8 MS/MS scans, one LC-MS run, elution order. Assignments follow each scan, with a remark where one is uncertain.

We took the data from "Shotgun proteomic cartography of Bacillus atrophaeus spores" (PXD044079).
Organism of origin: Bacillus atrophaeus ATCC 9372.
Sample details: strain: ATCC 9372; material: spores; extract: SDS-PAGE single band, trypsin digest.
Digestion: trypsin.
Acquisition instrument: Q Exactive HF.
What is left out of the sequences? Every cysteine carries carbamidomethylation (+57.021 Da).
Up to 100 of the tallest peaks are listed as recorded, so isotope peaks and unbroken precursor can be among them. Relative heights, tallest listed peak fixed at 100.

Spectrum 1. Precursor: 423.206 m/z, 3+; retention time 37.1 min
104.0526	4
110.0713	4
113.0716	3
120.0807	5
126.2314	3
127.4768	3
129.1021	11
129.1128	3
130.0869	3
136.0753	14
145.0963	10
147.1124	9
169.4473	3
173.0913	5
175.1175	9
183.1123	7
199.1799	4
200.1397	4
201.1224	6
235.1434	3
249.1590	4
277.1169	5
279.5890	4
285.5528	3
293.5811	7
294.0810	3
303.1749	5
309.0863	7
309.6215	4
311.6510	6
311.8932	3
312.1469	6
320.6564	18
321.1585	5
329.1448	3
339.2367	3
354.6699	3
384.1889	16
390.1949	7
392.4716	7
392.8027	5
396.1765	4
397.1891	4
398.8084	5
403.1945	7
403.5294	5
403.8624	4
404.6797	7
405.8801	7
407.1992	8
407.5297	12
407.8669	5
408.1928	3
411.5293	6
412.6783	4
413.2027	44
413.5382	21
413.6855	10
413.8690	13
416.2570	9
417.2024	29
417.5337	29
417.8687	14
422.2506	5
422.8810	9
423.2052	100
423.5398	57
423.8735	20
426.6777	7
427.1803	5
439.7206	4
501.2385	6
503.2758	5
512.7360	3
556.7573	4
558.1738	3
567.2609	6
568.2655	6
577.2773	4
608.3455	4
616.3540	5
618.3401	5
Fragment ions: nothing assigned
Potential peptides: unassigned

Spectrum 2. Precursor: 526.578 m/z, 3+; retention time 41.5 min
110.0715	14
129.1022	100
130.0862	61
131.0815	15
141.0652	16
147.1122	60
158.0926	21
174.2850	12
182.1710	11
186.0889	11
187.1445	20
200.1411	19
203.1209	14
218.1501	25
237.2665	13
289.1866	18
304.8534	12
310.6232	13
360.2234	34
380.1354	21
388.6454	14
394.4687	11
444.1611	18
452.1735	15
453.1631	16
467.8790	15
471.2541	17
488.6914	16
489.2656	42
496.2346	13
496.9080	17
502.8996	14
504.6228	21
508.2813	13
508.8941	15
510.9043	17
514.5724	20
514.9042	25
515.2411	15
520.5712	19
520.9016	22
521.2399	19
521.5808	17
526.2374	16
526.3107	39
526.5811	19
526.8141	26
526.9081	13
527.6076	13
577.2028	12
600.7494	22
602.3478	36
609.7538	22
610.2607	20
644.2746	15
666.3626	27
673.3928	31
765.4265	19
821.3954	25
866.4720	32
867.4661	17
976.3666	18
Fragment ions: 147.1122 y1 +K | 218.1501 y2 +A | 289.1866 y3 +A | 360.2234 y4 +A | 489.2656 y5 +E | 602.3478 y6 +I | 673.3928 y7 +A | 502.8996 y14+++ | 577.2028 b5 | 453.1631 b8++ +AEQ | 976.3666 b9 +A | 488.6914 b9++ | 609.7538 b11++ +IE | 129.1022 y1-H2O | 130.0862 y1-NH3 | 200.1411 y2-H2O | 471.2541 y5-H2O | 141.0652 b2-H2O | 380.1354 b7-H2O++ | 444.1611 b8-H2O++ | 600.7494 b11-H2O++ | 131.0815 a2 | 520.5712 p-H2O+++ | 520.9016 p-NH3+++ | 110.0715 imm. H | 521.2399 p-NH3+++ isotope | 610.2607 b11++ isotope
Potential peptides:
1) ASQEHAEQAIEAAAK and an aluminium ion in place of three protons (+23.958 Da), position not fixed by the fragments (prob. 90%)

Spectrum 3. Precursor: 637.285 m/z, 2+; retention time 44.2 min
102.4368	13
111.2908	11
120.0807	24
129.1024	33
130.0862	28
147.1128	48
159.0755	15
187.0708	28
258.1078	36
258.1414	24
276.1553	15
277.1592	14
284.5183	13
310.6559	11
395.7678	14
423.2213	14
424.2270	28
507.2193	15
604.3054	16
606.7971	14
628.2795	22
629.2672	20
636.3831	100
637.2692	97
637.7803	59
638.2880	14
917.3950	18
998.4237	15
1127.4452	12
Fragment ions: 147.1128 y1 +K | 276.1553 y2 +E | 423.2213 y3 +F | 917.3950 y7 | 187.0708 b2 +DA | 258.1078 b3 +A | 998.4237 b9 | 1127.4452 b10 +E | 129.1024 y1-H2O | 130.0862 y1-NH3 | 258.1414 y2-H2O | 159.0755 a2 | 628.2795 p-H2O++ | 120.0807 imm. F
Potential peptides:
1) DAAVQSQEFEK + a sodium ion in place of a proton (+21.982 Da) (site open) (prob. 90%)

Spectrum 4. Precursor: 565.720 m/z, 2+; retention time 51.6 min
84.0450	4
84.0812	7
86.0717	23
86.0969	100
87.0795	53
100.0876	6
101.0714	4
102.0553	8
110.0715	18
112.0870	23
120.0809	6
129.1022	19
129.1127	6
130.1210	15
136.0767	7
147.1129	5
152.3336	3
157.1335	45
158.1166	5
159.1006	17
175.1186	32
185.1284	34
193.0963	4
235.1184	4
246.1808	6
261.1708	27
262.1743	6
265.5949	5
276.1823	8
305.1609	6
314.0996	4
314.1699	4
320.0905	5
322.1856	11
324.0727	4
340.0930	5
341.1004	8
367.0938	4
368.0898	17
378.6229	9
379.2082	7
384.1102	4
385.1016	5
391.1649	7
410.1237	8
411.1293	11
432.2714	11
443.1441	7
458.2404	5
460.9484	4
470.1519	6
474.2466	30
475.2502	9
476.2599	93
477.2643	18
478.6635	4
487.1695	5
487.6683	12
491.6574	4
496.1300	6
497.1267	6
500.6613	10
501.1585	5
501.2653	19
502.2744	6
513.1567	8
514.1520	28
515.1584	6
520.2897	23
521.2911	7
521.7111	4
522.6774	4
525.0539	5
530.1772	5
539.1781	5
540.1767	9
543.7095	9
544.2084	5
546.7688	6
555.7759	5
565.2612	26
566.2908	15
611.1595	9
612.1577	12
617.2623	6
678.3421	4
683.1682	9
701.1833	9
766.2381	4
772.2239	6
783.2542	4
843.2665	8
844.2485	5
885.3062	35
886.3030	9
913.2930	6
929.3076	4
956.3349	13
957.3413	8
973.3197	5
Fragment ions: 175.1186 y1 +R | 322.1856 y2 +F | 520.2897 y4 +PT | 185.1284 b2 +LA | 314.1699 b3 +E | 496.1300 b4 +E(+52.91) | 611.1595 b5 +D | 956.3349 b8 +PTF | 305.1609 y2-NH3 | 502.2744 y4-H2O | 500.6613 y8-NH3++ | 157.1335 a2 | 84.0450 imm. E-H2O | 86.0969 imm. L/I | 102.0553 imm. E | 112.0870 imm. R-NH3 | 120.0809 imm. F | 129.1127 imm. R | 501.1585 y8-NH3++ isotope | 521.2911 y4 isotope | 957.3413 b8 isotope
Potential peptides:
1) LAEEDPTFR with an iron(III) ion in place of three protons (+52.911 Da) (unlocalised) (prob. 90%)

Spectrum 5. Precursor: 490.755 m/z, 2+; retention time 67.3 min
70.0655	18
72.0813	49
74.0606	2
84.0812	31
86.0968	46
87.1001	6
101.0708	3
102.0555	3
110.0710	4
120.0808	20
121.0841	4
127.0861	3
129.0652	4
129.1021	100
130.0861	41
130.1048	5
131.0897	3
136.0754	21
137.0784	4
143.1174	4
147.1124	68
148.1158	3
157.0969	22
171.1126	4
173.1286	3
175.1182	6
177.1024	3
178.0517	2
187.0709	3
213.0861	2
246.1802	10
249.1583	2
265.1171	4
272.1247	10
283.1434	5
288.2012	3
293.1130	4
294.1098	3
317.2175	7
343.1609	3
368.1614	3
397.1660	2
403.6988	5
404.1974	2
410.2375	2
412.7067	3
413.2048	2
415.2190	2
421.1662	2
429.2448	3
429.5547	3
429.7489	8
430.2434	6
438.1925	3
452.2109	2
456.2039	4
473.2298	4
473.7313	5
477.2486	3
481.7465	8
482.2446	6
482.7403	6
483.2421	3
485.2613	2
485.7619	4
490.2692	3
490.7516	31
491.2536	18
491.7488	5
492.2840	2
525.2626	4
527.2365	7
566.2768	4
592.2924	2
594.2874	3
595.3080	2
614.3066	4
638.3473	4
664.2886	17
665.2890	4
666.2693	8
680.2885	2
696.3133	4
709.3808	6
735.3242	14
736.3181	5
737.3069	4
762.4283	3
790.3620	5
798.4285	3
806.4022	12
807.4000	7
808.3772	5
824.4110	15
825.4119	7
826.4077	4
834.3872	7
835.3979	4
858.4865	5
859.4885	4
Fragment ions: 147.1124 y1 +K | 246.1802 y2 +V | 317.2175 y3 +A | 525.2626 y5 +AD(+21.98) | 638.3473 y6 +L | 709.3808 y7 +A | 824.4110 y8 +D | 412.7067 y8++ | 157.0969 b2 +GV | 272.1247 b3 +D | 343.1609 b4 +A | 664.2886 b7 +LAD(+21.98) | 735.3242 b8 +A | 834.3872 b9 +V | 130.0861 y1-NH3 | 806.4022 y8-H2O | 403.6988 y8-H2O++ | 129.1021 a2 | 481.7465 p-H2O++ | 490.7516 p++ | 143.1174 int AV-CO | 171.1126 int AV | 187.0709 int DA | 72.0813 imm. V | 84.0812 imm. K-NH3 | 86.0968 imm. L/I | 87.1001 imm. L/I isotope | 130.1048 a2 isotope | 131.0897 y1-NH3 isotope | 148.1158 y1 isotope | 404.1974 y8-H2O++ isotope | 413.2048 y8++ isotope | 482.2446 p-H2O++ isotope | 491.2536 p++ isotope | 665.2890 b7 isotope | 807.4000 y8-H2O isotope | 825.4119 y8 isotope | 826.4077 y8 2nd isotope | 835.3979 b9 isotope
Potential peptides:
1) GVDALADAVK plus a sodium ion in place of a proton (+21.982 Da), site not determined (prob. 90%)

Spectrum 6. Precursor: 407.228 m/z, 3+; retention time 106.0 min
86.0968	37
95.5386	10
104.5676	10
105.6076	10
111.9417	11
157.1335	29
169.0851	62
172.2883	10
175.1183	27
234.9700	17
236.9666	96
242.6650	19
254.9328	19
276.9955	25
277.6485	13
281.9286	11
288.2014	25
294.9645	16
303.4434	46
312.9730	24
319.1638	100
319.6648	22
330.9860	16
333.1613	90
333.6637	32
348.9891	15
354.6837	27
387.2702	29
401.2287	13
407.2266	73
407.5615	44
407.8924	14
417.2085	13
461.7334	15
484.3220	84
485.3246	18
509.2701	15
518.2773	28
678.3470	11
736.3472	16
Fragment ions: 175.1183 y1 +R | 288.2014 y2 +L | 387.2702 y3 +V | 484.3220 y4 +P | 242.6650 y4++ | 461.7334 y8++ | 518.2773 y9++ +L | 736.3472 b7 | 509.2701 y9-H2O++ | 157.1335 a2 | 407.2266 p+++ | 86.0968 imm. L/I | 407.5615 p+++ isotope | 407.8924 p+++ 2nd isotope | 485.3246 y4 isotope
Potential peptides:
1) AILSLEAPVLR with a calcium ion in place of two protons (+37.947 Da); the site is not settled (prob. 90%)

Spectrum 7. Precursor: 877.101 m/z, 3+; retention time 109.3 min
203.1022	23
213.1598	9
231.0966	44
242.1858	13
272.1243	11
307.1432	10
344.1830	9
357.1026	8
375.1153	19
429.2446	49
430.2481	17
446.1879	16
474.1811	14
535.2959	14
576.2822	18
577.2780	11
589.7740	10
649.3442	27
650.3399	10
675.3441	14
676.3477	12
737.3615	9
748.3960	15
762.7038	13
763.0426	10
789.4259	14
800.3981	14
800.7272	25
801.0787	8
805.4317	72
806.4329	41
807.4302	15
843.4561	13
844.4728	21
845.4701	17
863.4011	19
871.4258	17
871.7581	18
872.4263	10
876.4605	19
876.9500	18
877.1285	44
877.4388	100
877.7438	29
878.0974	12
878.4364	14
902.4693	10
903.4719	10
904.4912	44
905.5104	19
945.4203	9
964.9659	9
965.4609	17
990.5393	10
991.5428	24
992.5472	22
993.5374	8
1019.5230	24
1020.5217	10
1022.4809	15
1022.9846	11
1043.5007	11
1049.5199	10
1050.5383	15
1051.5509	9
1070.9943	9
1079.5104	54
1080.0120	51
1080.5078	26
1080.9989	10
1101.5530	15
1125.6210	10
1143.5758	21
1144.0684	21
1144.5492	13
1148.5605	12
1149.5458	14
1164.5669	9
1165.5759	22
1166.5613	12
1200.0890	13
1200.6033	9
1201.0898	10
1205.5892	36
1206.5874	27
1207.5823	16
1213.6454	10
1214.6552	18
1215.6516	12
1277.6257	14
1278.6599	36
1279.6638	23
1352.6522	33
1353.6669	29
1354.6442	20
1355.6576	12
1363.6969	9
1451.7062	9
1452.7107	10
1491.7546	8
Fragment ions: 535.2959 y5 | 649.3442 y6 +N | 748.3960 y7 +V | 805.4317 y8 +G | 904.4912 y9 +V | 1019.5230 y10 +D | 1148.5605 y11 +E | 1205.5892 y12 +G | 1352.6522 y13 +F | 1451.7062 y14 +V | 964.9659 y18++ | 1022.4809 y19++ +D | 1079.5104 y20++ +N | 1143.5758 y21++ +K | 762.7038 y21+++ | 1200.0890 y22++ +L | 800.3981 y22+++ | 231.0966 b2 +TE | 344.1830 b3 +L | 589.7740 b10++ | 1277.6257 b11 +V | 863.4011 b15++ | 203.1022 a2 | 871.4258 p-NH3+++ | 272.1243 int DVG | 763.0426 y21+++ isotope | 800.7272 y22+++ isotope | 806.4329 y8 isotope | 807.4302 y8 2nd isotope | 871.7581 p-NH3+++ isotope | 965.4609 y18++ isotope | 1020.5217 y10 isotope | 1022.9846 y19++ isotope | 1080.0120 y20++ isotope | 1080.5078 y20++ 2nd isotope | 1144.0684 y21++ isotope | 1206.5874 y12 isotope | 1207.5823 y12 2nd isotope | 1353.6669 y13 isotope | 1452.7107 y14 isotope
Potential peptides:
1) TELKNDENVLVFGEDVGVNGGVFR plus a sodium ion in place of a proton (+21.982 Da), site not determined (prob. 90%)

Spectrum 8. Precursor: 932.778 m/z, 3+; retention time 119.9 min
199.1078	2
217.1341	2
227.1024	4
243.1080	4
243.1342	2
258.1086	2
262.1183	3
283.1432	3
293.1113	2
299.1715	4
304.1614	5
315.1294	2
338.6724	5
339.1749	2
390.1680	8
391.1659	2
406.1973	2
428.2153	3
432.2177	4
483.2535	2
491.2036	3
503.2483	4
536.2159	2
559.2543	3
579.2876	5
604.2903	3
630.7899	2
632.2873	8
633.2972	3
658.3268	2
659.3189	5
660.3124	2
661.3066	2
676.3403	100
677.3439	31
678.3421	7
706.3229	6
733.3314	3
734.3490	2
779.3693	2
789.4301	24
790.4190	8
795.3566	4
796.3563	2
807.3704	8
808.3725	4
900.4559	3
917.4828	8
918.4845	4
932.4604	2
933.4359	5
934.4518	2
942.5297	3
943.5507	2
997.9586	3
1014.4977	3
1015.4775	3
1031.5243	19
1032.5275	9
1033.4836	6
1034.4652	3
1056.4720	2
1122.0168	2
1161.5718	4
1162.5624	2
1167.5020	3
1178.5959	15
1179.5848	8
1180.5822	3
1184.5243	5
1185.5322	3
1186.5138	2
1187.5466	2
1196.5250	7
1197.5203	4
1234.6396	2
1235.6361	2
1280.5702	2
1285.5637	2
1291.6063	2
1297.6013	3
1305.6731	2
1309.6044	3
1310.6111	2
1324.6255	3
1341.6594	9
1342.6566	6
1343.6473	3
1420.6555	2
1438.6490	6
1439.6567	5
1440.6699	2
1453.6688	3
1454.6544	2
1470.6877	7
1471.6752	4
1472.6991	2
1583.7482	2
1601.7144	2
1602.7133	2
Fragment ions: 304.1614 y2 +ER | 432.2177 y3 +Q | 579.2876 y4 +F | 676.3403 y5 +P | 338.6724 y5++ | 789.4301 y6 +L | 917.4828 y7 +Q | 1031.5243 y8 +N | 1178.5959 y9 +F | 1341.6594 y10 +Y | 1470.6877 y11 +E | 299.1715 b3 +LGQ | 428.2153 b4 +E | 559.2543 b5 +M | 706.3229 b6 +F | 807.3704 b7 +T | 1454.6544 b12 | 658.3268 y5-H2O | 659.3189 y5-NH3 | 900.4559 y7-NH3 | 1014.4977 y8-NH3 | 1161.5718 y9-NH3 | 1324.6255 y10-NH3 | 1453.6688 y11-NH3 | 243.1080 int NQ | 243.1342 int IE | 258.1086 int QE | 262.1183 int FN | 293.1113 int EY | 315.1294 int GQE | 406.1973 int EYI | 536.2159 int QEMF | 339.1749 y5++ isotope | 677.3439 y5 isotope | 678.3421 y5 2nd isotope | 808.3725 b7 isotope | 918.4845 y7 isotope | 1032.5275 y8 isotope | 1342.6566 y10 isotope
Potential peptides:
1) LGQEMFTP(+15.99)EYIEYFNQLPFQER as its M+1 isotope (prob. 98%)
PTMs: oxidation on P8